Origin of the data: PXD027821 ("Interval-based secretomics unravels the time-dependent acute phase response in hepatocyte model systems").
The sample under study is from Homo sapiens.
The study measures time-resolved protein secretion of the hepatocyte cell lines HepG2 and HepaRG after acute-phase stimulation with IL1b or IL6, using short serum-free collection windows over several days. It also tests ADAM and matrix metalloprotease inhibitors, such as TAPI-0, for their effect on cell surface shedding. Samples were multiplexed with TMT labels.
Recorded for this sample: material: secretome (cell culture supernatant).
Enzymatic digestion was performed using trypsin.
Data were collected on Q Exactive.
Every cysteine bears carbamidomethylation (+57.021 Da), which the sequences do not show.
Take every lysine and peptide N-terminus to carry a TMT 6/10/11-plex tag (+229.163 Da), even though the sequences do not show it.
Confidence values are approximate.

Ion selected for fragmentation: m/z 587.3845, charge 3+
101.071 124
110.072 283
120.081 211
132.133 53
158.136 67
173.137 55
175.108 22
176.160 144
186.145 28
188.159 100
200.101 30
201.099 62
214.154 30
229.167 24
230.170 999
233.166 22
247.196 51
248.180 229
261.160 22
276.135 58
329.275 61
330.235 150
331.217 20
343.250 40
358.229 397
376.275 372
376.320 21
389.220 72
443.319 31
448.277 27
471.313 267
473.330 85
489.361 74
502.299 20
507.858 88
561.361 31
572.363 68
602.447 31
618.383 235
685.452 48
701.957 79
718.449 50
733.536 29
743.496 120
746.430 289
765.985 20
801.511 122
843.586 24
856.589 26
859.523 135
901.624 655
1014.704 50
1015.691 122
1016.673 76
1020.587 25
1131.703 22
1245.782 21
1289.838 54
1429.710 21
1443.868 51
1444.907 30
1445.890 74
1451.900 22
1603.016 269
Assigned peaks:
m/z 376.275: y1
m/z 733.536: y2
m/z 901.624: y4
m/z 1014.704: y5
m/z 507.858: y5²⁺
m/z 1289.838: y7
m/z 701.957: y8²⁺
m/z 358.229: b1
m/z 471.313: b2
m/z 618.383: b3
m/z 746.430: b4
m/z 859.523: b5
m/z 330.235: a1
m/z 443.319: a2
m/z 718.449: a4
m/z 233.166: internal-LF-CO
m/z 261.160: internal-LF
m/z 276.135: internal-FQ
m/z 389.220: internal-LFQ
m/z 502.299: internal-LFQL
m/z 101.071: imm Q
m/z 120.081: imm F
m/z 230.170: whole tag
Match: QLFQLPAKK
P(correct): 99%
PTMs: only the fixed ones
Calculated mass: 1759.1329 Da
Explained intensity: 62%
Protein: Mortality factor 4-like protein 2 (MORF4L2, Q15014)
Residues: 145-153
Organism: Homo sapiens
Neutral mass: 1759.132 Da
Order not fixed by the main ion series: P6-A7